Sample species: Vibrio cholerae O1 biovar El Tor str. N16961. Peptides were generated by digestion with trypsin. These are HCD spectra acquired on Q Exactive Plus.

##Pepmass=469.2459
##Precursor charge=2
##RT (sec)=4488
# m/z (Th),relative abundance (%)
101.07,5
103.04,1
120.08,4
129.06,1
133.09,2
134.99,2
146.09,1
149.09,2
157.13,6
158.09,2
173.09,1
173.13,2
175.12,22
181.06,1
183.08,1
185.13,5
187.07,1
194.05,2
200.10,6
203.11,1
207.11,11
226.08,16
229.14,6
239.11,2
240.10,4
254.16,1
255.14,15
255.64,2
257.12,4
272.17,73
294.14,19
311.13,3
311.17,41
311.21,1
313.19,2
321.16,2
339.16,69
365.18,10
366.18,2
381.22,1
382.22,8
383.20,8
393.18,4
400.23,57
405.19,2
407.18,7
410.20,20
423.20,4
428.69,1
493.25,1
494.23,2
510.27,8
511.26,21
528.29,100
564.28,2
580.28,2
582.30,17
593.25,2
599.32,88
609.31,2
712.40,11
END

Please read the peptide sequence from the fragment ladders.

Charge 2+ and m/z 469.2459 put the neutral mass of the precursor at 936.477 Da.

Reading from the C-terminal end, the y series starts at water plus a proton (19.018):
y1 175.12: +156.10 = R
y2 272.17: +97.05 = P
y3 400.23: +128.06 = Q
y4 528.29: +128.06 = Q
y5 599.32: +71.03 = A
y6 712.40: +113.08 = L/I
Interval from the last y ion to the full peptide (MH+): 225.08 = a stretch that the mass alone does not identify

b ladder, read from the N-terminal end, beginning with a proton (1.007):
b ion 226.08: +225.07 = a stretch that the mass alone does not identify
b ion 339.16: +113.08 = L/I
b ion 410.20: +71.04 = A

Reading, N- to C-terminus: <225.07>LAQQPR (unresolved stretches are given as masses). Each L may be isoleucine.

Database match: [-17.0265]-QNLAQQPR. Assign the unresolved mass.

225.07 = [-17.0265]-QN (calculated 225.075)
The peptide's calculated mass is 936.478 Da.

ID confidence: very high
Assigned peaks:
Imm-Q: 101.07
int LA-CO: 157.13
y1-NH3: 158.09
y1: 175.12
int LA: 185.13
int AQ: 200.10
b2: 226.08
y2-H2O: 254.16
y2-NH3: 255.14
int QQ: 257.12
y2: 272.17
a3: 311.17
int LAQ: 313.19
b3-H2O: 321.16
b3: 339.16
y3-H2O: 382.22
y3-NH3: 383.20
b4-NH3: 393.18
y3: 400.23
b4: 410.20
y4-H2O: 510.27
y4-NH3: 511.26
y4: 528.29
y5-NH3: 582.30
y5: 599.32
y6: 712.40